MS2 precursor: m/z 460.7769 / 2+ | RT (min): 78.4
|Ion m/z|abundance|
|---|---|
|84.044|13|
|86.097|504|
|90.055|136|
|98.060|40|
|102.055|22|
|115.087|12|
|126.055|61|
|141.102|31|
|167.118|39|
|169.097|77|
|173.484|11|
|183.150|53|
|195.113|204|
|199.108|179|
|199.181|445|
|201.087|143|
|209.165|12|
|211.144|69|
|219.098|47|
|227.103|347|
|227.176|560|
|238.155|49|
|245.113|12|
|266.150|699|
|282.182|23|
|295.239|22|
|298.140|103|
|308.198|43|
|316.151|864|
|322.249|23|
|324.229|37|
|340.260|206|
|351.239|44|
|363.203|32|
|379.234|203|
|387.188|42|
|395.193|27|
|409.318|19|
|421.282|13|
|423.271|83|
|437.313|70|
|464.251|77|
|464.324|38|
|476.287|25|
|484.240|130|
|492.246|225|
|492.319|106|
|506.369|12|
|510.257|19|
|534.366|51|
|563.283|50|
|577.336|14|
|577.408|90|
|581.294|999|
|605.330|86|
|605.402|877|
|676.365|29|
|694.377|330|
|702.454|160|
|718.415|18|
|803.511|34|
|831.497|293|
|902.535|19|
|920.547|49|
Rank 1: LLLPPAPEA [firm]
Chemical formula: C44H73N9O12; Mass error: +1.5 ppm; Bonds covered: 7 of 8; From protein: Protein disulfide isomerase CRELD2 (CRELD2, Q6UXH1); Location: 16-24; Residues whose order the peaks leave open: none
Peak identities:
90.055: y1
219.098: y2
316.151: y3
387.188: y4
484.240: y5
581.294: y6
694.377: y7
227.176: b2
340.260: b3
437.313: b4
534.366: b5
605.402: b6
702.454: b7
831.497: b8
201.087: y2-H2O
298.140: y3-H2O
563.283: y6-H2O
676.365: y7-H2O
209.165: b2-H2O
322.249: b3-H2O
199.181: a2
409.318: a4
506.369: a5
577.408: a6
920.547: prec
141.102: internal PA-CO
167.118: internal PP-CO
169.097: internal PA
183.150: internal LP-CO
195.113: internal PP
199.108: internal PE-CO
211.144: internal LP
227.103: internal PE
266.150: internal PPA
308.198: internal LPP
324.229: internal LLP
363.203: internal PPAP
379.234: internal LPPA
395.193: internal PAPE
421.282: internal LLPP
492.246: internal PPAPE
84.044: immonium E-H2O
86.097: immonium L/I
102.055: immonium E

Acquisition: Derived from Homo sapiens. Prep note: protease digestion skipped. Instrument of acquisition: Orbitrap Fusion.